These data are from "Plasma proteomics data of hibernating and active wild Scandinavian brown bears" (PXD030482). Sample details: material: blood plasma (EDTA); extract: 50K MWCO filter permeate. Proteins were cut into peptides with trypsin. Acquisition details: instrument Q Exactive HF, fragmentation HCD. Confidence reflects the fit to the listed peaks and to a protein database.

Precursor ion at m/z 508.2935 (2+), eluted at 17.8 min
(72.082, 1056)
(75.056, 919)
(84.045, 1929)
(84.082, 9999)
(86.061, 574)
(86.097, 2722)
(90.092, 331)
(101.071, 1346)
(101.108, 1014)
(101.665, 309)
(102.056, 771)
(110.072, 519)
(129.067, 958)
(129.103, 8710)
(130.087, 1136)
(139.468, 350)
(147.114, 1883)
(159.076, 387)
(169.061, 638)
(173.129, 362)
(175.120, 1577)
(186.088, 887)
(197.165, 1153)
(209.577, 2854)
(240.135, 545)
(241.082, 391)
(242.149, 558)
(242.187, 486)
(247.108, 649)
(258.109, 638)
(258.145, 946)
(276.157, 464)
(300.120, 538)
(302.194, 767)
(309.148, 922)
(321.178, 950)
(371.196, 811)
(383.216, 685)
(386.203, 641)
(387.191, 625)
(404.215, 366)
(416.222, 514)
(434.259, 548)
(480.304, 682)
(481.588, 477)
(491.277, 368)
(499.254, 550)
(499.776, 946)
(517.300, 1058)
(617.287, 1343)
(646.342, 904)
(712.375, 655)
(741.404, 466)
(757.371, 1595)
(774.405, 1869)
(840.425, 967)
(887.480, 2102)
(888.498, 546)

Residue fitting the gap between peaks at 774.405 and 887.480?
It works out to 113.075, which fits leucine or isoleucine (L/I) (residue mass 113.084).

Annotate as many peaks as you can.
ion	m/z
E-H2O immonium	84.045
K-NH3 immonium	84.082
L/I immonium	86.097
Q immonium	101.071
a1	101.108
E immonium	102.056
y1-H2O	129.103
y1-NH3	130.087
y1	147.114
b2	242.187
y2-H2O	258.145
y2	276.157
internal LQE	371.196
y3-H2O	386.203
y3-NH3	387.191
y3	404.215
internal QELQ	499.254
precursor-NH3++	499.776
y4	517.300
y5	646.342
y6-NH3	757.371
y6	774.405
y7	887.480

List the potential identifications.
KLQELQEK
Reliability: fairly confident

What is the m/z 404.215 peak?
m/z 404.215, ion y3, the last 3 residues (QEK), charge 1+.

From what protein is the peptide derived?
Apolipoprotein A-I (APOA1, A0A452S0P0, Ursus americanus), residues 156 to 163; the same sequence is also encoded elsewhere (other genes: 2).

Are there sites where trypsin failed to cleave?
1 left uncut: after K1.

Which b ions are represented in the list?
b2.